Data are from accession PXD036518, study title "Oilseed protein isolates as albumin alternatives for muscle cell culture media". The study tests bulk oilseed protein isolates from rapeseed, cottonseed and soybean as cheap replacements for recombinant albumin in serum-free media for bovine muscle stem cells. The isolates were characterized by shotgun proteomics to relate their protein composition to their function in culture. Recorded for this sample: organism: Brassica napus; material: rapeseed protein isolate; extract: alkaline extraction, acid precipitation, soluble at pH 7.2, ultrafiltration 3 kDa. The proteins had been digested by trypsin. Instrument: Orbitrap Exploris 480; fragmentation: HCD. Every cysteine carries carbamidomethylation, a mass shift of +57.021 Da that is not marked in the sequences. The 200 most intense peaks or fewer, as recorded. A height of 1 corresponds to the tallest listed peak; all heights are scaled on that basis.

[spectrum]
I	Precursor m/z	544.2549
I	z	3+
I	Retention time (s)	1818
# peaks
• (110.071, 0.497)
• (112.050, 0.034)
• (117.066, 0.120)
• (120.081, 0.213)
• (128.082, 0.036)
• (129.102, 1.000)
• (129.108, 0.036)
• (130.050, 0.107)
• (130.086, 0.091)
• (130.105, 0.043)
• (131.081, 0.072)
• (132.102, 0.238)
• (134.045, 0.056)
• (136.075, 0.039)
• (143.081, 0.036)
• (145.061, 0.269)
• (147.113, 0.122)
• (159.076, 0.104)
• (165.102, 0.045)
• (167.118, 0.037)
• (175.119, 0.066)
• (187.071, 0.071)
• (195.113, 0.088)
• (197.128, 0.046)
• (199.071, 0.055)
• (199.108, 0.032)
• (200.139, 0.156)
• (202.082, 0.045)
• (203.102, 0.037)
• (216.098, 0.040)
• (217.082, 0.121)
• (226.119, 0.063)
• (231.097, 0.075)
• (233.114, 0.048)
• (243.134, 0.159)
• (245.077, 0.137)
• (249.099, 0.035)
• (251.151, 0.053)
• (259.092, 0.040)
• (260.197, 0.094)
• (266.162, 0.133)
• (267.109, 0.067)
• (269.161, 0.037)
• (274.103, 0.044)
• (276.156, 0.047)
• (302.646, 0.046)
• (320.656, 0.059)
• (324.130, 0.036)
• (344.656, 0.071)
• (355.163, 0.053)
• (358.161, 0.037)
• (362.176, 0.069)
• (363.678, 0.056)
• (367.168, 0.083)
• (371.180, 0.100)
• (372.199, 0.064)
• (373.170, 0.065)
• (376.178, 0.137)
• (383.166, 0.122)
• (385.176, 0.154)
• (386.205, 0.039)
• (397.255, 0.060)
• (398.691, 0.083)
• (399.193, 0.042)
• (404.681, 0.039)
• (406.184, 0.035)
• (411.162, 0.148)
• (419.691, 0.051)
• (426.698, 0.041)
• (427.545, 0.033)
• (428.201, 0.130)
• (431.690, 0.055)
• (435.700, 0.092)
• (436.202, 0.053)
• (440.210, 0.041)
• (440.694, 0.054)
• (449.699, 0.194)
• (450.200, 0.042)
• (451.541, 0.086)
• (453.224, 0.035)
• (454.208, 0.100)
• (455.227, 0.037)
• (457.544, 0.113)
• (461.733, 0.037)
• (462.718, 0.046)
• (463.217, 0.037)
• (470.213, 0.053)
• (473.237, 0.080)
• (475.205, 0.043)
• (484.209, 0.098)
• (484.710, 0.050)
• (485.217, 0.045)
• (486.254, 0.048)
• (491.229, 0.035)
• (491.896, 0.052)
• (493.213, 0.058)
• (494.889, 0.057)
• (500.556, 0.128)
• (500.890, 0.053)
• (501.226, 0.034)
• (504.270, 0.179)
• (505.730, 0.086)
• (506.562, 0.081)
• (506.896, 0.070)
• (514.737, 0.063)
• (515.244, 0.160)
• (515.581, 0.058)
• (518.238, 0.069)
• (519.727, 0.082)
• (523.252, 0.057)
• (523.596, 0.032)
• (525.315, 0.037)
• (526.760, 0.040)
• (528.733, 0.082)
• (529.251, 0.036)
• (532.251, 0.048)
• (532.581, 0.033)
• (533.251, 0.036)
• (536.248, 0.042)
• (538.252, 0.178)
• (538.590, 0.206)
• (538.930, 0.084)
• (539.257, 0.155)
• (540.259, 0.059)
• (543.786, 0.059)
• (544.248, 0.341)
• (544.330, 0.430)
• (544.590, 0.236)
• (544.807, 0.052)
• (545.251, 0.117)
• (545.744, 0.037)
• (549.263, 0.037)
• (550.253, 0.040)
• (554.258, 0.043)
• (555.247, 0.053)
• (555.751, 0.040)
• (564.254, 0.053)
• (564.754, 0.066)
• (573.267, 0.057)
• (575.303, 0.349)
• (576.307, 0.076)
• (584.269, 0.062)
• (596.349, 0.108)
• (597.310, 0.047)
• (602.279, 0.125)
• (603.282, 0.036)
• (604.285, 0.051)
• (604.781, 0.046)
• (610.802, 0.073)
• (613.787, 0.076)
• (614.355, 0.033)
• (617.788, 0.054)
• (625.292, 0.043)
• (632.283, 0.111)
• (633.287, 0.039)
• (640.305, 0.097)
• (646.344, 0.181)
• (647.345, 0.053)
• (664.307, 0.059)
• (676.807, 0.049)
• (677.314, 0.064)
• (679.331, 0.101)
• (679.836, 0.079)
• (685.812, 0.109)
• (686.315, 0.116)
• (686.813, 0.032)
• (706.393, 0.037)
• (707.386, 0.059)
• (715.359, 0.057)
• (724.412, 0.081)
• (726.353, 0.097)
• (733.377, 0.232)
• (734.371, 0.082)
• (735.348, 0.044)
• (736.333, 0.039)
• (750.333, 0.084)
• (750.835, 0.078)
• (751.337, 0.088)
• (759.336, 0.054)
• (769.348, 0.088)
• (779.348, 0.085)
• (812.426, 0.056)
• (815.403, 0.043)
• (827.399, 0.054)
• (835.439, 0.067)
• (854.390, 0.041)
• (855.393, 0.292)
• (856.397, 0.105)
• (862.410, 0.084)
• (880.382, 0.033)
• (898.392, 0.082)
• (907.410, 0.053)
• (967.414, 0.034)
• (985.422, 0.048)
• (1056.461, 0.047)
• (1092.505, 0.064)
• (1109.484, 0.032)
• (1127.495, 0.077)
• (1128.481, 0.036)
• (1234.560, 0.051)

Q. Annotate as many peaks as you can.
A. 132.102 y1, 504.270 y4, 575.303 y5, 646.344 y6, 733.377 y7, 862.410 y8, 1092.505 y10, 610.802 y11++, 679.331 y12++, 453.224 y12+++, 515.244 y14+++, 145.061 b2, 274.103 b3, 411.162 b4, 640.305 b6, 320.656 b6++, 769.348 b7, 385.176 b7++, 898.392 b8, 449.699 b8++, 985.422 b9, 493.213 b9++, 1056.461 b10, 528.733 b10++, 1127.495 b11, 564.254 b11++, 685.812 b13++, 750.333 b14++, 243.134 y2-H2O, 358.161 y3-H2O, 486.254 y4-H2O, 715.359 y7-H2O, 751.337 b7-H2O, 880.382 b8-H2O, 440.694 b8-H2O++, 967.414 b9-H2O, 484.209 b9-H2O++, 519.727 b10-H2O++, 1109.484 b11-H2O, 555.247 b11-H2O++, 676.807 b13-H2O++, 117.066 a2, 383.166 a4, 538.252 precursor-H2O+++, 131.081 internal-SA-CO, 143.081 internal-AA, 159.076 internal-SA, 187.071 internal-GE, 199.071 internal-ES-H2O, 200.139 internal-AK, 203.102 internal-TE-CO, 217.082 internal-ES, 231.097 internal-TE, 245.077 internal-DE, 249.099 internal-EH-H2O, 259.092 internal-EE, 266.162 internal-HK, 267.109 internal-EH, 324.130 internal-GEH, 355.163 internal-KDE-H2O, 373.170 internal-KDE, 386.205 internal-AAKD, 110.071 imm H, 450.200 b8++ iso1, 484.710 b9-H2O++ iso1, 515.581 y14+++ iso1, 538.590 precursor-H2O+++ iso1, 538.930 precursor-H2O+++ iso2, 555.751 b11-H2O++ iso1, 564.754 b11++ iso1, 576.307 y5 iso1, 647.345 y6 iso1, 677.314 b13-H2O++ iso1, 679.836 y12++ iso1, 686.315 b13++ iso1, 686.813 b13++ iso2, 750.835 b14++ iso1

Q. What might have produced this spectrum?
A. SGEHKTEESAAKDEL (0.99)